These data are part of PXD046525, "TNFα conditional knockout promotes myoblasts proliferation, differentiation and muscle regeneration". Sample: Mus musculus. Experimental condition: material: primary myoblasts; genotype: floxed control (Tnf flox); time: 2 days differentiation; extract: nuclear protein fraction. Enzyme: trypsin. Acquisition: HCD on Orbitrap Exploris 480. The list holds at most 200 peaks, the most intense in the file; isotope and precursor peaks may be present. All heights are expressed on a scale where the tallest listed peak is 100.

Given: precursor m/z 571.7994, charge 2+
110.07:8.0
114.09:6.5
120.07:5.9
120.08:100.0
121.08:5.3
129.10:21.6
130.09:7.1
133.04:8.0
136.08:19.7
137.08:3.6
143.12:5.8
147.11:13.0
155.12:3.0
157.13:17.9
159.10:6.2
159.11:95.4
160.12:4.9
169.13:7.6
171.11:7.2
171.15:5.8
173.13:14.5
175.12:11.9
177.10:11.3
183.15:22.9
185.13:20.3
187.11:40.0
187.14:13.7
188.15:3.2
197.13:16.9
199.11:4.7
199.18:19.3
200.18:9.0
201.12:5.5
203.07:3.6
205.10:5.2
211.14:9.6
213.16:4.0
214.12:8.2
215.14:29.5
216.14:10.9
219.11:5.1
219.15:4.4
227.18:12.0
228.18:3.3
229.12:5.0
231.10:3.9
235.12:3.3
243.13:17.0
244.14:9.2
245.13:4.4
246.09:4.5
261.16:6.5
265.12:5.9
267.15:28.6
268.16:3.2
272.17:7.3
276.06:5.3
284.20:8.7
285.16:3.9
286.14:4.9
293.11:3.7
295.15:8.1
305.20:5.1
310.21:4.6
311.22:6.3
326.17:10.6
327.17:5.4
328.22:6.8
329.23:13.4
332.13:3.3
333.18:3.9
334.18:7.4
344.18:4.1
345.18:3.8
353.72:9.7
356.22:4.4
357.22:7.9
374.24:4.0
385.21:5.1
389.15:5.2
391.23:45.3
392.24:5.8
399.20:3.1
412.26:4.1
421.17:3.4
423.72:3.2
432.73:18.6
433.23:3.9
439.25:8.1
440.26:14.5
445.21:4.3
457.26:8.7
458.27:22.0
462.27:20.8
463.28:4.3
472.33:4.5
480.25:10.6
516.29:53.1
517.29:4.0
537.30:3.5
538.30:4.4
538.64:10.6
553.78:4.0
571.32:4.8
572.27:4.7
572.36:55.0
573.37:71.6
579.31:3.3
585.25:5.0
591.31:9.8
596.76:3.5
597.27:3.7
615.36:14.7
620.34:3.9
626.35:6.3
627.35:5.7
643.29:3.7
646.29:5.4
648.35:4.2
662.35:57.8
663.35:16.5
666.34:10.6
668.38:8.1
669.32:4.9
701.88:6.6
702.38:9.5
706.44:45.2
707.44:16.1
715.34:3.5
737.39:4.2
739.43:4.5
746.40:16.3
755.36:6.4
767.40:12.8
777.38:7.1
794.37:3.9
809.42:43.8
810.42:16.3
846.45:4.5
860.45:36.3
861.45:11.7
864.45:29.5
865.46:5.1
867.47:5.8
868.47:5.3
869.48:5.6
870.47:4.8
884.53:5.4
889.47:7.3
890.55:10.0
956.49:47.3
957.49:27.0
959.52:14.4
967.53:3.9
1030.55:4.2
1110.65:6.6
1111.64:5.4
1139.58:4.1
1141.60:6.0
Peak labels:
  120.08 immonium F
  159.11 a2
  662.35 y6
  956.49 y8
  391.23 y3
  809.42 y7
  187.11 b2
  957.49 y8 isotope
  129.10 y1-H2O
  462.27 y4
  663.35 y6 isotope
  810.42 y7 isotope
  147.11 y1
  591.31 y5
  334.18 b3
  130.09 y1-NH3
  392.24 y3 isotope
  121.08 immonium F isotope
  160.12 a2 isotope
  445.21 internal-EAPF
Potential peptides:
* SVFFAEAPFK, probability 0.99
PTMs: none
Formula: C57H79N11O14
Monoisotopic mass: 1141.5808 Da
Backbone bonds with an ion: 7 of 9
Observed mass: 1141.584 Da
Cleavage: one end was not made by the enzyme
Stretches of unproven order: S1-V2, P8-F9